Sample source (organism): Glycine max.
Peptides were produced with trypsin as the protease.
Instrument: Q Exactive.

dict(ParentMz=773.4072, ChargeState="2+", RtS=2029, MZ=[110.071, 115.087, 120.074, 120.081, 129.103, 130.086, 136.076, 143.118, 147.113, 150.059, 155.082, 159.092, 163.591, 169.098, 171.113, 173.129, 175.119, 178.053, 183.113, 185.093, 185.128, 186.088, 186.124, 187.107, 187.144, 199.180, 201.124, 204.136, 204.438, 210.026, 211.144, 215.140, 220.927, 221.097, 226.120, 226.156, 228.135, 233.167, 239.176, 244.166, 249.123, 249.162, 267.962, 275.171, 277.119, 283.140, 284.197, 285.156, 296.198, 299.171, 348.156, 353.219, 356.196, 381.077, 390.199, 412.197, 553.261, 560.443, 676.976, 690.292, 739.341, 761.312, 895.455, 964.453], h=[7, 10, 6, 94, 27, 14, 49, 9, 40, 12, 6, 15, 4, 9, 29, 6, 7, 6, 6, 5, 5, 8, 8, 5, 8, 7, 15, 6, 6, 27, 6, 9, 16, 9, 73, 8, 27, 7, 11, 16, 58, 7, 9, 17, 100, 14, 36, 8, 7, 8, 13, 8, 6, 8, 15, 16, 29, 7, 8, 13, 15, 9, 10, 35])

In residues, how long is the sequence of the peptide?
14 residues long.

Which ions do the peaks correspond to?
129.103  y1-H2O
130.086  y1-NH3
136.076  Y immonium
143.118  a2
147.113  y1
159.092  W immonium
171.113  b2
186.124  y2-H2O
187.107  y2-NH3
204.136  y2
275.171  y3
283.140  int. NAP
284.197  b3
299.171  int. INA
390.199  y4
412.197  int. PQW
553.261  y5
690.292  int. PQWYD
739.341  y6
964.453  y8

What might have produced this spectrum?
{"IGIINAPQWYDAGK": "99%"}

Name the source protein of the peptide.
Chlorophyll a-b binding protein, chloroplastic (GLYMA_06G194900, A0A0R0JQ91), residues 118 to 131; number of other genes with the same peptide: 1.